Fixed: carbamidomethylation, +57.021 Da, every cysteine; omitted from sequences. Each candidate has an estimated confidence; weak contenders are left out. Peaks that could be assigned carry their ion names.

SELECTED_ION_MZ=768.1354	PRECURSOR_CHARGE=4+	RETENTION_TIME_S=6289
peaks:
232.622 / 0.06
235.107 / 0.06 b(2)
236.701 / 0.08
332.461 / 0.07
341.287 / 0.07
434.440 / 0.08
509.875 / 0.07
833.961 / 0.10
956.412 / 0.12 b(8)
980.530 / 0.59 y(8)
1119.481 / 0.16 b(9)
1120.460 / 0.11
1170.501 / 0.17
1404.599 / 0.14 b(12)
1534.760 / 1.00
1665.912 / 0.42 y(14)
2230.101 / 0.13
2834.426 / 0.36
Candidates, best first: {"YAYADRSEYLGDPDFVKVPWQALTHK": "60%"}

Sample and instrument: Species: Salmonella enterica subsp. enterica serovar Typhimurium str. 14028S. Recorded for this sample: strain: 14028s (NCTC 12023); genotype: wild type; material: whole cell lysate; treatment: growth temperature 20 °C; medium: LB medium. The protein sample was treated with trypsin for digestion. Mass spectrometer used: Q Exactive.